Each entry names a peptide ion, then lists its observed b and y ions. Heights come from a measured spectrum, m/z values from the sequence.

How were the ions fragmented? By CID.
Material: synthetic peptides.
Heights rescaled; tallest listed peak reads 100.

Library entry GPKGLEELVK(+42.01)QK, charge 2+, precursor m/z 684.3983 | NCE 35
275.171 (5) y2
283.176 (12) b3
340.198 (6) b4
393.740 (1) y6 2+
412.729 (1) b8 2+
445.277 (44) y3
453.282 (22) b5
462.263 (1) b9 2+
514.803 (1) y8 2+
543.314 (1) y9 2+
544.345 (27) y4
547.316 (3) b10 2+
582.325 (22) b6
607.361 (97) y10 2+
611.346 (5) b11 2+
655.888 (18) y11 2+
657.429 (25) y5
711.367 (13) b7
786.472 (36) y6
824.451 (22) b8
915.515 (57) y7
923.520 (50) b9
1028.599 (23) y8
1085.620 (100) y9
1093.625 (29) b10
1213.715 (11) y10
1221.684 (16) b11

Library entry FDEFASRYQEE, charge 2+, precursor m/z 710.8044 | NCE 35
263.103 (13) b2
277.103 (13) y2
362.667 (4) y5 2+
392.145 (25) b3
405.162 (13) y3
406.183 (4) y6 2+
427.196 (4) b7 2+
441.701 (6) y7 2+
508.727 (26) b8 2+
515.235 (15) y8 2+
539.214 (21) b4
568.225 (34) y4
572.757 (25) b9 2+
579.757 (25) y9 2+
610.251 (32) b5
637.270 (83) y10 2+
697.283 (6) b6
724.326 (25) y5
811.358 (72) y6
853.384 (72) b7
882.395 (57) y7
1016.447 (47) b8
1029.464 (32) y8
1144.506 (100) b9
1158.506 (11) y9
1273.533 (13) y10

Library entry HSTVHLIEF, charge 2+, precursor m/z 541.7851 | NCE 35
166.086 (5) y1
225.098 (2) b2
281.640 (6) b5 2+
295.129 (6) y2
329.682 (2) y5 2+
338.182 (14) b6 2+
379.216 (2) y6 2+
394.724 (16) b7 2+
408.213 (4) y3
425.214 (2) b4
459.246 (100) b8 2+
521.297 (2) y4
562.273 (6) b5
658.356 (4) y5
675.357 (10) b6
788.441 (30) b7
858.472 (1) y7
917.484 (5) b8
945.504 (2) y8

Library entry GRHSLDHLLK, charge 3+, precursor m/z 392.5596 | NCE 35
130.602 (16) y2 2+
147.113 (21) y1
176.098 (4) b3 2+
214.130 (6) b2
219.614 (9) b4 2+
255.674 (28) y4 2+
260.197 (12) y2
276.156 (13) b5 2+
313.187 (8) y5 2+
333.670 (63) b6 2+
351.189 (17) b3
369.729 (6) y6 2+
373.281 (16) y3
402.199 (64) b7 2+
413.245 (19) y7 2+
438.221 (14) b4
458.741 (100) b8 2+
481.775 (6) y8 2+
510.340 (27) y4
515.283 (72) b9 2+
551.305 (7) b5
625.367 (34) y5
666.332 (18) b6
738.451 (4) y6
803.391 (5) b7
825.483 (2) y7

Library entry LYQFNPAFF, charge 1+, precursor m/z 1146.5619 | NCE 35
405.213 (3) b3
481.245 (17) y4
552.282 (2) b4
595.287 (9) y5
666.325 (25) b5
742.356 (2) y6
763.377 (2) b6
834.414 (19) b7
870.414 (6) y7
981.483 (100) b8